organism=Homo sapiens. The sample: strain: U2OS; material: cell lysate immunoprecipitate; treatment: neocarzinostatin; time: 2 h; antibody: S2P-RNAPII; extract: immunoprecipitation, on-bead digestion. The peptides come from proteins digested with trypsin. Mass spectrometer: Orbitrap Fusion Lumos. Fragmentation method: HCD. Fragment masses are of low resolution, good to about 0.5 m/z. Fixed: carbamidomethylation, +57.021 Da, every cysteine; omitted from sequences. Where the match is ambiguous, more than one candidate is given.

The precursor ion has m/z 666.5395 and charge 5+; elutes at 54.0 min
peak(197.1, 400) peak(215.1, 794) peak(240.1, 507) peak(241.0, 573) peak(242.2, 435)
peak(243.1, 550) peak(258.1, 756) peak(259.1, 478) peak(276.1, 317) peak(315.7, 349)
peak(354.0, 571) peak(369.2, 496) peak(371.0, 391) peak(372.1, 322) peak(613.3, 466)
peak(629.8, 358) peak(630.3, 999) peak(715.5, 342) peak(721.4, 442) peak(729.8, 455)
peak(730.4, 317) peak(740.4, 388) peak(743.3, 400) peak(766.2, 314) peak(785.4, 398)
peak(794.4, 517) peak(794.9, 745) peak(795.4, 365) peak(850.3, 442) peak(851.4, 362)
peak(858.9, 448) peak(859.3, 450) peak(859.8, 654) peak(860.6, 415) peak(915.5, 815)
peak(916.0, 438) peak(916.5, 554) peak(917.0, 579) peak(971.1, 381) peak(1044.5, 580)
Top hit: KMQQNIQELEEQLEEEESARQKLQLEK (fairly confident)
Monoisotopic mass: 3327.6616 Da
Precursor mass error: -0.2 ppm
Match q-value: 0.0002
Protein's organism: Homo sapiens
Measured neutral mass: 3327.661 Da
Residues whose order the peaks leave open: K1-I6, Q7-E10, E11-Q12, E15-L25, E26-K27
Fragment ions:
peak(197.1, 400)(none) peak(215.1, 794)(none) peak(240.1, 507)(none) peak(241.0, 573)(none) peak(242.2, 435)(none)
peak(243.1, 550)(none) peak(258.1, 756)(none) peak(259.1, 478)(none) peak(276.1, 317)(y2) peak(315.7, 349)(b5 2+ or y5 2+)
peak(354.0, 571)(none) peak(369.2, 496)(none) peak(371.0, 391)(none) peak(372.1, 322)(none) peak(613.3, 466)(none)
peak(629.8, 358)(none) peak(630.3, 999)(y5 or b5) peak(715.5, 342)(none) peak(721.4, 442)(none) peak(729.8, 455)(none)
peak(730.4, 317)(none) peak(740.4, 388)(none) peak(743.3, 400)(b6) peak(766.2, 314)(none) peak(785.4, 398)(none)
peak(794.4, 517)(none) peak(794.9, 745)(y13 2+) peak(795.4, 365)(none) peak(850.3, 442)(none) peak(851.4, 362)(none)
peak(858.9, 448)(none) peak(859.3, 450)(y14 2+) peak(859.8, 654)(none) peak(860.6, 415)(none) peak(915.5, 815)(y15 2+)
peak(916.0, 438)(none) peak(916.5, 554)(none) peak(917.0, 579)(none) peak(971.1, 381)(none) peak(1044.5, 580)(y17 2+)